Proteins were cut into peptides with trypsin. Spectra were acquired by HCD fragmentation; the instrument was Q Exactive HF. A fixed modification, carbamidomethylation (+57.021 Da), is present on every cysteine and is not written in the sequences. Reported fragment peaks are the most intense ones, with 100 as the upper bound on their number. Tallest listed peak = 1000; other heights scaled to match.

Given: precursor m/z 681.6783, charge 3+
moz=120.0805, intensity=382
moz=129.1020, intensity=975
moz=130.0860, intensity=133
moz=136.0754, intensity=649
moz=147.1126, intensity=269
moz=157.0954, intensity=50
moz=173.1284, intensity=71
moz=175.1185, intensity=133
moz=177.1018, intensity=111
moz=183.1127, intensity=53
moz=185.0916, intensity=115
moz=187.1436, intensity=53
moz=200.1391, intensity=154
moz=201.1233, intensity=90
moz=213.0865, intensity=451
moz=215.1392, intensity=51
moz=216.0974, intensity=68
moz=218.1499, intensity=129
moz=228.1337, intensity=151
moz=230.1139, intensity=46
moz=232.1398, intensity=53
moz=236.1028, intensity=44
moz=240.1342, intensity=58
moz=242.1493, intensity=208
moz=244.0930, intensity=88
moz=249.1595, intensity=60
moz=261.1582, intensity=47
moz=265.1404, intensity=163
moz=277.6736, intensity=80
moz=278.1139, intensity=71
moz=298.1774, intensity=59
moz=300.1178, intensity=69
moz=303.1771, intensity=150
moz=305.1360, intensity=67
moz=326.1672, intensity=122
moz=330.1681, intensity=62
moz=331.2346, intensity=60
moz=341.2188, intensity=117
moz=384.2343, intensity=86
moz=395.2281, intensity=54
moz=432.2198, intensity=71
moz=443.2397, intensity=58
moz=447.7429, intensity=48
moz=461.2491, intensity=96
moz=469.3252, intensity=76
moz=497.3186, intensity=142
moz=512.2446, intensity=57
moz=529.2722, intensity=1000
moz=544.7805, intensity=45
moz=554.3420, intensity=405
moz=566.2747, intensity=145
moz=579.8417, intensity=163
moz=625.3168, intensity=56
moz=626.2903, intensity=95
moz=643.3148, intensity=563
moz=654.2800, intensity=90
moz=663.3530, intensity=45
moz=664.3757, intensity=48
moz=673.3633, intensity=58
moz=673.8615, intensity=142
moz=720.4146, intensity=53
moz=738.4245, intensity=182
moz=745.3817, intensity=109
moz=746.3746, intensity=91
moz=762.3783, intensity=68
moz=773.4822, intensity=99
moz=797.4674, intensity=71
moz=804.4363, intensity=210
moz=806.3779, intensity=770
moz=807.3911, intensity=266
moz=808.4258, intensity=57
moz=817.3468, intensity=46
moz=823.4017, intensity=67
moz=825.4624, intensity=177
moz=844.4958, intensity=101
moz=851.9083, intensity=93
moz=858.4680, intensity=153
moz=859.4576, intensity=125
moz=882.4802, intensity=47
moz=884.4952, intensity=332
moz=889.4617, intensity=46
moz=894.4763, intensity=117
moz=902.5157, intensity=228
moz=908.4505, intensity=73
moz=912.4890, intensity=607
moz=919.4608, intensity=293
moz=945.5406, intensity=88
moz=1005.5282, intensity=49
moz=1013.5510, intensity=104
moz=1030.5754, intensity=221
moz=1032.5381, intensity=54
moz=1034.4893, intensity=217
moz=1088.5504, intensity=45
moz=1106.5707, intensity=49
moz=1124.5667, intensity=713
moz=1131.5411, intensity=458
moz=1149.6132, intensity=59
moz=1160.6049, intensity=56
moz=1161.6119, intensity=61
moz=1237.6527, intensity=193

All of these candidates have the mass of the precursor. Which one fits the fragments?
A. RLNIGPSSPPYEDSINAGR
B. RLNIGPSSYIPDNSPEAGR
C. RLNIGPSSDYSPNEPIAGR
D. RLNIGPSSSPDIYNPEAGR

D, sequence RLNIGPSSSPDIYNPEAGR.

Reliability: 99%
Matched peaks: 175.1185 y1+, 232.1398 y2+, 303.1771 y3+, 432.2198 y4+, 529.2722 y5+, 265.1404 y5++, 643.3148 y6+, 806.3779 y7+, 919.4608 y8+, 1034.4893 y9+, 1131.5411 y10+, 566.2747 y10++, 384.2343 b3+, 497.3186 b4+, 249.1595 b4++, 554.3420 b5+, 277.6736 b5++, 738.4245 b7+, 825.4624 b8+, 912.4890 b9+, 1124.5667 b11+, 1237.6527 b12+, 512.2446 y5-NH3+, 626.2903 y6-NH3+, 720.4146 b7-H2O+, 808.4258 b8-NH3+, 894.4763 b9-H2O+, 447.7429 b9-H2O++, 469.3252 a4+, 884.4952 a9+, 157.0954 internal PS-CO, 185.0916 internal PS, 200.1391 internal LN-CO, 213.0865 internal PD, 228.1337 internal LN, 278.1139 internal YN, 300.1178 internal SPD, 341.2188 internal LNI, 136.0754 Imm-Y